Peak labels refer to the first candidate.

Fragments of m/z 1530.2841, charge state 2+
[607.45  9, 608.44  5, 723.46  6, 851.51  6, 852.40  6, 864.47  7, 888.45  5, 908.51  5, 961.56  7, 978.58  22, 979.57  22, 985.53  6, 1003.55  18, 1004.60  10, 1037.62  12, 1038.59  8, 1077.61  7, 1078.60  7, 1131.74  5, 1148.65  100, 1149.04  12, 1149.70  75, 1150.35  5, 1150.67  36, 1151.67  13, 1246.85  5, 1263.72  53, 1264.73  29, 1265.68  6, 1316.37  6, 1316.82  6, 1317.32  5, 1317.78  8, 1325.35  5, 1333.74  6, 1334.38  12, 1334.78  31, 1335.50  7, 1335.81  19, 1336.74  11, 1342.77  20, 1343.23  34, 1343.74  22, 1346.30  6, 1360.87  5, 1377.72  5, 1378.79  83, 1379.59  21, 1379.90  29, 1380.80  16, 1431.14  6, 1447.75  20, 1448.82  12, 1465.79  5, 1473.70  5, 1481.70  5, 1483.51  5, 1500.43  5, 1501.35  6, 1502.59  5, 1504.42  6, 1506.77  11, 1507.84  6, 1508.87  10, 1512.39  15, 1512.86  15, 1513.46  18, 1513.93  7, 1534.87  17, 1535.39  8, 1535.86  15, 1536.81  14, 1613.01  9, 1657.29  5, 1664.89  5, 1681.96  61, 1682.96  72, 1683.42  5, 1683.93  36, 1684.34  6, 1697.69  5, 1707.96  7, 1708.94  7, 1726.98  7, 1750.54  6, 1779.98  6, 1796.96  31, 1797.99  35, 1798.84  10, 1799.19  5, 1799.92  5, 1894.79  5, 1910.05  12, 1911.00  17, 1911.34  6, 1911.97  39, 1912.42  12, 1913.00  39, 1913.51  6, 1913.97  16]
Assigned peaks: y(5) = 607.45, y(7) = 864.47, y(8) = 978.58, y(9) = 1077.61, y(10) = 1148.65, y(12) = 1334.78, y(13) = 1447.75, y(14) = 1534.87, y(15) = 1681.96, y(16) = 1796.96, y(17) = 1910.05, y(25)++ = 1342.77, b(4) = 723.46, b(6) = 851.51, b(7) = 908.51, b(8) = 1037.62, b(11) = 1378.79, b(13) = 1613.01, b(16) = 1911.97, y(8)-NH3 = 961.56, y(12)-H2O = 1316.82, y(12)-NH3 = 1317.78, y(15)-NH3 = 1664.89, b(11)-H2O = 1360.87, b(14)-H2O = 1707.96, y(11) or b(10) = 1263.72, b(8) M+1 = 1038.59, b(11) M+1 = 1379.59, y(13) M+1 = 1448.82, y(15) M+1 = 1682.96, b(14)-H2O M+1 = 1708.94, y(16) M+1 = 1797.99, y(17) M+1 = 1911.00
Candidate: [iTRAQ8plex]-APSYGAGELLDFSLADAVNQEFLATR
ID confidence: 0.99
Chemical formula: C130[13C]7H211N34[15N]O44
Error: -0.6 ppm
Share of listed intensity explained: 49%
Source protein: Desmin (Des, P48675)

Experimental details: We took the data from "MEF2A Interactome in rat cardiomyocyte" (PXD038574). Source organism: Rattus norvegicus. Sample details: strain: Sprague Dawley; material: primary neonatal cardiomyocytes; treatment: anti-Flag immunoprecipitation; medium: DMEM/F12 with 10% fetal bovine serum; mixed conditions: 3 Flag-MEF2A transfected and 3 non-transfected control IPs. Proteins were cut into peptides with trypsin. Instrument: Orbitrap Fusion, CID. Fragment masses are of low resolution, good to about 0.5 m/z.